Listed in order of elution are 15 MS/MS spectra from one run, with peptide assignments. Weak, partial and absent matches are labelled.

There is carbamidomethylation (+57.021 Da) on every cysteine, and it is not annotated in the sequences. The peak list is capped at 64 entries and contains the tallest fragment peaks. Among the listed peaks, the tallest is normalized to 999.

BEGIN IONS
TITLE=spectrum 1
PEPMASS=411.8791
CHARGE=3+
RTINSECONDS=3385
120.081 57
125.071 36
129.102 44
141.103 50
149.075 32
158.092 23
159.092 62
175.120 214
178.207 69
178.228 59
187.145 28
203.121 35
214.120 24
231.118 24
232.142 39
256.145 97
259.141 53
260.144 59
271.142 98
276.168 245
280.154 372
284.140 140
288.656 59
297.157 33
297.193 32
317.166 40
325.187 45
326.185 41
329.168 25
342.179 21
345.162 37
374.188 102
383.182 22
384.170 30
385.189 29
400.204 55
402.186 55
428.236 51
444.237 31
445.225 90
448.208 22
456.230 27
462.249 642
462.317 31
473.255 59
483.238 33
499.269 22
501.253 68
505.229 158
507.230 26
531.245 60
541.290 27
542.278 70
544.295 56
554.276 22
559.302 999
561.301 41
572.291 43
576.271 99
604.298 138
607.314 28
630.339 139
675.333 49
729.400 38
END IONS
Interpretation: MK(gg)MVAPWTR [0.99]
Molecular formula: C54H88N16O13S2
Intensity explained: 70%
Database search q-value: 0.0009
Termini: one end was not made by the enzyme
Fragment assignments:
ion	m/z
y4+	559.302
y3+	462.249
y4++	280.154
y2+	276.168
y1+	175.120
b3+	505.229
PW internal	284.140
y5+	630.339
b4+	604.298
b2+	374.188
PW-CO internal	256.145
y3-NH3+	445.225
y4-NH3+	542.278
W immonium	159.092
K(gg)MV internal	473.255
K(gg)MVA internal	544.295
y2-NH3+	259.141
b5+	675.333
MV-CO internal	203.121
y3-H2O+	444.237
PWT internal	385.189
y4-H2O+	541.290
b5-H2O++	329.168
MV internal	231.118
y1-NH3+	158.092

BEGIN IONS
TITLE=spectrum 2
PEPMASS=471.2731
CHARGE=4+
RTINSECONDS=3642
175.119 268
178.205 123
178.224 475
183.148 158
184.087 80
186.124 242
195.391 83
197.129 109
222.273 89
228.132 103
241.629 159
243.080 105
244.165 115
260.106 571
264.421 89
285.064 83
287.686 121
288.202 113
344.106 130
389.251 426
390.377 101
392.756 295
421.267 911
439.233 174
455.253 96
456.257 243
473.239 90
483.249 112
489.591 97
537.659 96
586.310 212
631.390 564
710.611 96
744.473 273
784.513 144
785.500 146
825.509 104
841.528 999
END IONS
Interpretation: MQLNVK(gg)NVPLK(gg)TIR [0.85]
Molecular formula: C81H144N26O23S
Intensity explained: 59%
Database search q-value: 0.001
Fragment assignments:
ion	m/z
y6+	841.528
y6++	421.267
b2+	260.106
y4+	631.390
y3+	389.251
y5+	744.473
y1+	175.119
NVK(gg) internal	456.257
y3-H2O++	186.124
y2+	288.202
VP internal	197.129
b2-NH3+	243.080
LN internal	228.132

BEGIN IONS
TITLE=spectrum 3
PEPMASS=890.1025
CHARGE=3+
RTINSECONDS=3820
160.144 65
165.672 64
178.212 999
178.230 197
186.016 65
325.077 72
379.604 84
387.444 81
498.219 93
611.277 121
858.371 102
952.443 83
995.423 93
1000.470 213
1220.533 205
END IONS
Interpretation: SPLEK(gg)PHN(deam)GLLFPQHGDYQYGR [0.60]
Fragment assignments:
ion	m/z
y17++	1000.470
y10+	1220.533
y7+	858.371
y8+	995.423
y8++	498.219

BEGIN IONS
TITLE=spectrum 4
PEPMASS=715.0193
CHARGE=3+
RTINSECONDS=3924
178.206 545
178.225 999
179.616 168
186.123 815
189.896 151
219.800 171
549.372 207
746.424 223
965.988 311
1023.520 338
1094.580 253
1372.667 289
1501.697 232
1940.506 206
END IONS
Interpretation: NVDSILEDYANYK(gg)K(gg)SR [0.40]
Fragment assignments:
ion	m/z
a2+	186.123
y6+	1023.520
y9+	1372.667
y7+	1094.580
y10+	1501.697
y4+	746.424

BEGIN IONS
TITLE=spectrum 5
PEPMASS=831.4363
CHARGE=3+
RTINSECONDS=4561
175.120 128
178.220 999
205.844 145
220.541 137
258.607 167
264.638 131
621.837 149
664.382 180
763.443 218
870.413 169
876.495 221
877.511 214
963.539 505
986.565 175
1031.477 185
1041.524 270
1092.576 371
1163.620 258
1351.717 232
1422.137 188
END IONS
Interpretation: GTHGVIVVYDVTSAESFVNVK(gg)R at M+1 [0.90]
Molecular formula: C110H175N31O35
Intensity explained: 47%
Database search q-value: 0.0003
Fragment assignments:
ion	m/z
y7+	963.539
y8+	1092.576
b10+	1041.524
y9+	1163.620
y11+	1351.717
y6+	876.495
b8+	763.443
b7+	664.382
y1+	175.120

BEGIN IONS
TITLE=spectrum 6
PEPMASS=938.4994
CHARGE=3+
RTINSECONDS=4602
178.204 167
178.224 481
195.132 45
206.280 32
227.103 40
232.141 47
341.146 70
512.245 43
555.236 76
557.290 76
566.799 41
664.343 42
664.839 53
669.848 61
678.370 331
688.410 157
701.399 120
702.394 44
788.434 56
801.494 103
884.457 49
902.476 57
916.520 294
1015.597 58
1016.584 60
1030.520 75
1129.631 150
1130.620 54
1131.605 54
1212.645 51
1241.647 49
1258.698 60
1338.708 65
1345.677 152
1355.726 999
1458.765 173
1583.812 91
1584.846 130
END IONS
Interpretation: MK(gg)TILSNQTVDIPENVDITLK(gg)GR [0.40]
Fragment assignments:
ion	m/z
y11+	1355.726
y11++	678.370
y7+	916.520
b12+	1458.765
y5+	688.410
b11+	1345.677
y9+	1129.631
b5+	701.399
y6+	801.494
b9-H2O++	557.290
PEN internal	341.146
y11-NH3+	1338.708
y11-NH3++	669.848
y8+	1015.597
b7+	902.476
b6+	788.434
b11-H2O++ 13C	664.839
b10-H2O+	1212.645
y10-NH3+	1241.647
b7-H2O+	884.457
y2+	232.141
b11-H2O++	664.343
PE internal	227.103

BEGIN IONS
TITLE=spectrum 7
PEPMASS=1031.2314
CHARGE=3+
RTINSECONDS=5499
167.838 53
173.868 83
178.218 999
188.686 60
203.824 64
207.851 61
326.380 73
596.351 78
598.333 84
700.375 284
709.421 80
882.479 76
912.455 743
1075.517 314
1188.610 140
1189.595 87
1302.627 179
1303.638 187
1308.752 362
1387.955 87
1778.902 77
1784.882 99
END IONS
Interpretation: unassigned

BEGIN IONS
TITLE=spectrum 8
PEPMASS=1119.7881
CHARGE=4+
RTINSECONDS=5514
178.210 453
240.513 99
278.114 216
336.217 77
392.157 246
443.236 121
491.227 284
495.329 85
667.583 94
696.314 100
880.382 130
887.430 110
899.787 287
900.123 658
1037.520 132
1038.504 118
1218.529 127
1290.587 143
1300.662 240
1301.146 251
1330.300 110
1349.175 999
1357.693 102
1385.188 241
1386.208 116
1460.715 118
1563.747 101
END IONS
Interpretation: no reliable match

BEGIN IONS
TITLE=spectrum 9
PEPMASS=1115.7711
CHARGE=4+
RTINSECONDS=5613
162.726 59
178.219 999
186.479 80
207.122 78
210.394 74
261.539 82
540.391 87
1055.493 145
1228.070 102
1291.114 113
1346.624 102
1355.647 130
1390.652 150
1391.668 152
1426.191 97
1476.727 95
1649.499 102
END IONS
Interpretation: EALKDEYDDLSDLTAAQQETLSDWESQFTFK(gg)YHHVGK at M+1 [0.50]; EALKDEYDDLSDLTAAQQETLSDWESQFTFKYHHVGK(gg) at M+1 [0.10]
Fragment assignments for the first candidate:
ion	m/z
y22++	1390.652
y16++	1055.493
y20++	1291.114
y21-NH3++	1346.624
y23++	1426.191
y24++	1476.727

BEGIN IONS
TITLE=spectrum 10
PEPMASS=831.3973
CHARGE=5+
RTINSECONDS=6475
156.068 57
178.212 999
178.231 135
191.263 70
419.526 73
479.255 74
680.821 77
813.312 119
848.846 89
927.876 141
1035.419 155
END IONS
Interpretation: TDEQALLSSILAK(gg)TASNIIDVSAADSQGMEQHEYMDR at M+1 [0.60]
Fragment assignments:
ion	m/z
y16++	927.876
y13++	813.312
y14++	848.846

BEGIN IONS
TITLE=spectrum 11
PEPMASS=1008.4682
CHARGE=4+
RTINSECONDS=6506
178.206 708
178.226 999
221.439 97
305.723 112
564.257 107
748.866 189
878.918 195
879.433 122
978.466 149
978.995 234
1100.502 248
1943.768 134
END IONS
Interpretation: FGSSEIYNIVESFEEVEDSLCVPQYNK(gg)YREER at M+1 [0.60]
Fragment assignments:
ion	m/z
y16++	1100.502
y10++	748.866
y14++	978.466

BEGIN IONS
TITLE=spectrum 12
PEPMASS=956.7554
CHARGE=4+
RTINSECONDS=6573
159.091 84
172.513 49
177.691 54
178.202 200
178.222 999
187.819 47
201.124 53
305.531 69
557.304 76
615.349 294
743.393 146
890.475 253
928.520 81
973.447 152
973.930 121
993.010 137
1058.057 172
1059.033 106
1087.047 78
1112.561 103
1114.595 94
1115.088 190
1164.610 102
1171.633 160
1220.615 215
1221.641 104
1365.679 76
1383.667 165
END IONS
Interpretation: STPKPIPILAAGFCSDKMSLLLVYGSWFQPTIER at M+1 [0.60]
Fragment assignments:
ion	m/z
y5+	615.349
y7+	890.475
y10+	1220.615
b21++ 13C	1115.088
b20++	1058.057
y11+	1383.667
b19-NH3++	993.010
b21++	1114.595
W immonium	159.091
y11-H2O+	1365.679

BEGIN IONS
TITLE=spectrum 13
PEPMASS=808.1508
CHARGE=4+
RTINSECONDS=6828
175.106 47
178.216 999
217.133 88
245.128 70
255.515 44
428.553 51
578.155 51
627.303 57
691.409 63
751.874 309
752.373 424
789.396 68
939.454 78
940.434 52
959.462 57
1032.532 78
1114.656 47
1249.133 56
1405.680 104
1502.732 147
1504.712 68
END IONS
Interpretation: SVVQQYLDVVGYPFMPPYWGLGFHLCR at M+1 [0.60]
Fragment assignments:
ion	m/z
y12++ 13C	752.373
y12++	751.874
y12+	1502.732
y11+	1405.680
y15++	939.454
b9+	1032.532
y6+	789.396

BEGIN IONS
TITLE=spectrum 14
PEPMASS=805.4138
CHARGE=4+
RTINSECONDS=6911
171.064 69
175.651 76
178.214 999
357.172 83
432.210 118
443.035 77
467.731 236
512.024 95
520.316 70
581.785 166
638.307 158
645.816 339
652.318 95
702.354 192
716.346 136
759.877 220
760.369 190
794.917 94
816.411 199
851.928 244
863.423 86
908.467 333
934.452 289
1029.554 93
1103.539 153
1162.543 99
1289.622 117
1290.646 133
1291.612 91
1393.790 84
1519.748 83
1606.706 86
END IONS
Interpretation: FTNSSNLVAFPFPHAAILEDLDGSLSGKNR at M+1 [0.55]; FTNSSNLVAFPFPHAAILEDLDGSLSGKN(deam)R [0.05]
Fragment assignments for the first candidate:
ion	m/z
y12++	645.816
b9+	934.452
y13++	702.354
y12+	1290.646
b8+	863.423

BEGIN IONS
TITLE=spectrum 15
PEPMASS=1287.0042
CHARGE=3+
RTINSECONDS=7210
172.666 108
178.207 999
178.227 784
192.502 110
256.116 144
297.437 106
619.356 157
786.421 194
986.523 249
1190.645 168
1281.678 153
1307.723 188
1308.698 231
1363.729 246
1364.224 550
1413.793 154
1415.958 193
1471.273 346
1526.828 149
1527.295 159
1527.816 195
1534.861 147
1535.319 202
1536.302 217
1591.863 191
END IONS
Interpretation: VVSEDFLQDVSASTK(gg)SLQELFLAHILSPWGAEVK at M+1 [0.60]
Fragment assignments:
ion	m/z
y24++ 13C	1364.224
y9+	986.523
y24++	1363.729
b27-H2O++	1527.816
y7+	786.421
y12+	1307.723
y20++	1190.645

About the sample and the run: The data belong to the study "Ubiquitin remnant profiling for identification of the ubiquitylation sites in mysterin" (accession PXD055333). Source species: Homo sapiens. HEK293T lysates trypsin-digested; K-ε-GG ubiquitin remnant peptides enriched (PTMScan kit); EASY-nLC 1200 C18 120-min gradient; Orbitrap Fusion Lumos DDA, HCD 30%. Conditions of this sample: strain: HEK293T; material: cells; genotype: mysterin RING finger and RZ finger mutant (H4014N/H4509A) overexpression; extract: K-ε-GG ubiquitin remnant peptide enrichment. For digestion, trypsin was used. Instrument and fragmentation method: Orbitrap Fusion Lumos, HCD.